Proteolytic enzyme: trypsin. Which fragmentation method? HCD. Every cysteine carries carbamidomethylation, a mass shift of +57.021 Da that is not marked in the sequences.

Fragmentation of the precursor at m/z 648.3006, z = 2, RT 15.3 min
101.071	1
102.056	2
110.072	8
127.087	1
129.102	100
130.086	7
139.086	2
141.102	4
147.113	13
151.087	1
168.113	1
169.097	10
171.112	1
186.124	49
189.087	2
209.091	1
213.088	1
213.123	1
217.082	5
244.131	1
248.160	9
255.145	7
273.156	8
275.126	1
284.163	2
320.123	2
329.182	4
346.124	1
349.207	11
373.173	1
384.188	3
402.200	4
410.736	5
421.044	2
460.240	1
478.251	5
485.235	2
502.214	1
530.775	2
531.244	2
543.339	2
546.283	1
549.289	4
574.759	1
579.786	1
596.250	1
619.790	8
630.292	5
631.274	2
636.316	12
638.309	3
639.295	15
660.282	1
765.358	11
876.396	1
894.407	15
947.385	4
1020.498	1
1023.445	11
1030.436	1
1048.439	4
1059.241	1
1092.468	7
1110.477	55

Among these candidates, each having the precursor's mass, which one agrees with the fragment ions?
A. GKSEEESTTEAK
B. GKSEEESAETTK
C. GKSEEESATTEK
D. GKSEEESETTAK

Option B: GKSEEESAETTK.

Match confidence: firm, 99%
Interpreted peaks: 129.102: y1-H2O | 1110.477: y10 | 186.124: b2 | 639.295: prec-H2O²⁺ | 894.407: y8 | 147.113: y1 | 636.316: y6 | 1023.445: y9 | 349.207: y3 | 765.358: y7 | 169.097: b2-NH3 | 248.160: y2 | 619.790: y11²⁺ | 273.156: b3 | 130.086: y1-NH3 | 255.145: b3-H2O | 1092.468: y10-H2O | 217.082: internal SE | 478.251: y4 | 549.289: y5 | 1048.439: b10 | 947.385: b9 | 402.200: b4 | 384.188: b4-H2O | 189.087: internal SE-CO | 531.244: b5 | 102.056: Imm-E | 168.113: b2-H2O | 876.396: y8-H2O | 1030.436: b10-H2O | 660.282: b6 | 346.124: internal SEE | 460.240: y4-H2O